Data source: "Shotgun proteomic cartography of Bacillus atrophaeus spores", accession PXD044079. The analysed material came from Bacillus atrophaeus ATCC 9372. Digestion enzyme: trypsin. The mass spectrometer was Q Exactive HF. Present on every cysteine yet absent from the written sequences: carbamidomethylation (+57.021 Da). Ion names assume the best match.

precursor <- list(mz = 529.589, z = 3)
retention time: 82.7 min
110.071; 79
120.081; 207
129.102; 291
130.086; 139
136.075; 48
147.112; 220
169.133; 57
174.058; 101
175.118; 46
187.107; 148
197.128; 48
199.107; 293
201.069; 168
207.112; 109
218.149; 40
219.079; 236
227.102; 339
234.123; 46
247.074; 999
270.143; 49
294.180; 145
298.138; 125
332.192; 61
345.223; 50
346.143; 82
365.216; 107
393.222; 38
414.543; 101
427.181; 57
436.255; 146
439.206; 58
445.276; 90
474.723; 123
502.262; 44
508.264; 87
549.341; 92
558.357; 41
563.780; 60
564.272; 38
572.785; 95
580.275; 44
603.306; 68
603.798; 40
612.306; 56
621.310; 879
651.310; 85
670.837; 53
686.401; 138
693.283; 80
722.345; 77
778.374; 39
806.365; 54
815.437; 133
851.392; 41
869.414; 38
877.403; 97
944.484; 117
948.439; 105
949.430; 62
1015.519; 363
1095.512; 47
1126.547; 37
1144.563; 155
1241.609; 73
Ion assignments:
y(1) +K 147.112
y(2) +F 294.180
y(3) +A 365.216
y(4) +A 436.255
y(5) +L 549.341
y(6) +H 686.401
y(7) +E 815.437
y(8) +E 944.484
y(9) +A 1015.519
y(9)++ 508.264
y(10) +E 1144.563
y(10)++ 572.785
y(11) +P 1241.609
y(11)++ 621.310
y(11)+++ 414.543
y(12)++ +V 670.837
b(2) +MD 247.074
b(3) +V 346.143
y(1)-H2O 129.102
y(1)-NH3 130.086
y(10)-H2O 1126.547
y(10)-H2O++ 563.780
y(10)-NH3++ 564.272
y(11)-H2O++ 612.306
a(2) 219.079
VP-CO internal 169.133
VP internal 197.128
PE-CO internal 199.107
PE internal 227.102
PEA internal 298.138
HLAA internal 393.222
PEAE internal 427.181
PEAEEH internal 693.283
immonium H 110.071
immonium F 120.081
Leading candidate: MDVPEAEEHLAAFK, secure
Share of listed intensity explained: 75%
From protein: GTPase Obg (obgE, A0ABM5LZJ7)
Residues: 284-297
Measured neutral mass: 1585.745 Da